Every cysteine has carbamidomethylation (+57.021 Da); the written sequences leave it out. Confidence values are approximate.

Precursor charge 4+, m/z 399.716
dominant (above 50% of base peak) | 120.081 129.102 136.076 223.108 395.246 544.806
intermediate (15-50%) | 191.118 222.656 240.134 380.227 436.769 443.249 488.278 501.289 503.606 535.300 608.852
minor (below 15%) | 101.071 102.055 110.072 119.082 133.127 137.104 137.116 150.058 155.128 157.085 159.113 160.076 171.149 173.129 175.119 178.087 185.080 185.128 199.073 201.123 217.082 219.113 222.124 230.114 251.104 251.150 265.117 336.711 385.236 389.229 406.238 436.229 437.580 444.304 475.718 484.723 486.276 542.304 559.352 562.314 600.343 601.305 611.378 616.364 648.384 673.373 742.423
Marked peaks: 175.119 [y1]; 444.304 [y3]; 222.656 [y3++]; 336.711 [y5++]; 380.227 [y6++]; 436.769 [y7++]; 501.289 [y8++]; 544.806 [y9++]; 608.852 [y10++]; 406.238 [y10+++]; 673.373 [y11++]; 503.606 [y12+++]; 251.104 [b2]; 542.304 [y4-NH3]; 742.423 [y6-NH3]; 600.343 [y10-NH3++]; 223.108 [a2]; 173.129 [int(LS-CO)]; 199.073 [int(SE-H2O)]; 201.123 [int(LS)]; 217.082 [int(SE)]; 443.249 [int(ELSL)]; 102.055 [E immonium]; 136.076 [Y immonium]
Top candidate: SYEKSELSLDRLR - high
Mods: none; Source protein: DNA-directed RNA polymerase I subunit RPA1 (POLR1A, O95602); Organism: Homo sapiens; Precursor neutral mass: 1594.835 Da; Order taken from the database: L9-D10, R11-L12

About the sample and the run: Sample organism: Homo sapiens. Sample conditions: extract: whole proteome; method: triplex SILAC (light/medium/heavy), basic reversed-phase fractionation, Q Exactive; silac mix: light DMSO, medium lenalidomide 1 uM, heavy lenalidomide 10 uM; fraction: 01. Cleaved with trypsin. Fragmentation: HCD.